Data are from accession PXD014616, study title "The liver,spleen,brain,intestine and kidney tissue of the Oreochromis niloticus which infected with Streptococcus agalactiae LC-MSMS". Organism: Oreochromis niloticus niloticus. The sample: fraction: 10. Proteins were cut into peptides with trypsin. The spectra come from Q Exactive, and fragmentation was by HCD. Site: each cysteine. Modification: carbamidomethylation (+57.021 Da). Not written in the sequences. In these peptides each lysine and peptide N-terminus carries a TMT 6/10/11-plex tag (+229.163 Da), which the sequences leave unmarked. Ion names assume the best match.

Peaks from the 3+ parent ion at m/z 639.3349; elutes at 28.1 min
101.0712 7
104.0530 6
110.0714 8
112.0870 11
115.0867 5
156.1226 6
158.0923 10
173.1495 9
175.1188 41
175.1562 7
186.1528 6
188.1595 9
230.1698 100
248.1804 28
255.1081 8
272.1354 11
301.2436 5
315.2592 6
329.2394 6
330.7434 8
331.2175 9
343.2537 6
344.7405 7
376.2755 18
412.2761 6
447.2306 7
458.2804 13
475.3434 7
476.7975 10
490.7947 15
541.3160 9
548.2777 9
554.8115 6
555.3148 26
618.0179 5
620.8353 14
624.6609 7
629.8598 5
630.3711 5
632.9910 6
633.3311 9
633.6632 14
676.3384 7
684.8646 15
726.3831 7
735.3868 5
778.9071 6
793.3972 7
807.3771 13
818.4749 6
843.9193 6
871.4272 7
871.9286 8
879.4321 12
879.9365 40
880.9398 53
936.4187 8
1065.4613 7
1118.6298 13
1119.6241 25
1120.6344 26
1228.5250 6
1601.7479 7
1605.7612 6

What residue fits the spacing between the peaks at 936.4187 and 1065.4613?
The difference is 129.0426, which corresponds to glutamate (E), residue mass 129.0426.

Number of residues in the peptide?
12 residues long.

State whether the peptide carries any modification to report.
No, none.

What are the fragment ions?
101.0712: Q immonium, 104.0530: M immonium, 112.0870: R-NH3 immonium, 158.0923: y1-NH3, 175.1188: y1, 230.1698: whole tag, 272.1354: y2-NH3, 331.2175: b1, 344.7405: b2++, 447.2306: y4, 490.7947: b4++, 548.2777: y5, 555.3148: b5++, 620.8353: b6++, 633.3311: prec-H2O+++, 633.6632: prec-NH3+++, 676.3384: y6, 684.8646: b7++, 726.3831: b8-H2O++, 735.3868: b8++, 778.9071: b9++, 793.3972: y11++, 807.3771: y7, 936.4187: y8, 1065.4613: y9, 1228.5250: y10

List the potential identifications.
TKYEEMQTSANR
Assignment confidence: 0.99

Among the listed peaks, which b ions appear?
b1, b2, b4, b5, b6, b7, b8 and b9.

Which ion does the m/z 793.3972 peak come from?
Assignment for m/z 793.3972: y11++, i.e. the last 11 residues (KYEEMQTSANR), charge 2+.